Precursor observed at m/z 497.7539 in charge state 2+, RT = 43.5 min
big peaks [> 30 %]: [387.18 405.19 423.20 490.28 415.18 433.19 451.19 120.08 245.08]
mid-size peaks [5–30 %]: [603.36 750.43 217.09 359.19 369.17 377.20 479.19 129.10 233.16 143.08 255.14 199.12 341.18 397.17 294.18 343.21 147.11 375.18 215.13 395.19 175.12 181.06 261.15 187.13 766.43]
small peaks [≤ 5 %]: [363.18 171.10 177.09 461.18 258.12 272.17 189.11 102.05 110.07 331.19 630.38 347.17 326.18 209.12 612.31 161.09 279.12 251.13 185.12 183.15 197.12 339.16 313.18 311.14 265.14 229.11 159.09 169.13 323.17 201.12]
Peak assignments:
mz,ion
175.12,y1 +R
272.17,y2 +P
343.21,y3 +A
490.28,y4 +F
603.36,y5 +I
750.43,y6 +F
245.08,b2 +DE
255.14,y2-NH3
217.09,a2
102.05,E immonium
120.08,F immonium
Proposed peptides: {"DEFIFAPR": "99%"}
PTMs: none
Theoretical neutral mass: 993.4920 Da
Bonds covered: 6 of 7
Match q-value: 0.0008
Precursor neutral mass: 993.493 Da

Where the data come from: For digestion, trypsin was used.